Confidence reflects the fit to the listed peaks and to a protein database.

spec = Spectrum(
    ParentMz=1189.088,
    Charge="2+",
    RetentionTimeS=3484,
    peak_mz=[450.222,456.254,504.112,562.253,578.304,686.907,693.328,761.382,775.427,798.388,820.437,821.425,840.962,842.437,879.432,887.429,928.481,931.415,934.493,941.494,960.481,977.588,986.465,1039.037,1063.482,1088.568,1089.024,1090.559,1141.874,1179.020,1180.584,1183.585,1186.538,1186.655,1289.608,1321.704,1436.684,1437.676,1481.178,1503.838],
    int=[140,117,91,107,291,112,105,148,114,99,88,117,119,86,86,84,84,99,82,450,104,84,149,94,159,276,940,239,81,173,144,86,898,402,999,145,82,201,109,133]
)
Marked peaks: 578.304 is y4; 693.328 is y5; 1289.608 is y10; 1436.684 is y11; 1089.024 is y18++; 842.437 is b8; 941.494 is b9; 1088.568 is b10; 1180.584 is p-NH3++
Sequence: ISPSLQSEVFPQEELDQFQR (0.90)
Mods: none
Formula: C105H161N27O36
Calculated monoisotopic mass: 2376.1598 Da
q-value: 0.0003
Neutral mass: 2376.161 Da
Residues the ladder does not order: I1-S2, P3-E8, P11-L15, Q17-R20

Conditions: This one is from Arabidopsis thaliana. Conditions of this sample: extract: IgG bead affinity purification, in-gel tryptic digest. The proteins were cleaved with trypsin. Instrument = maXis.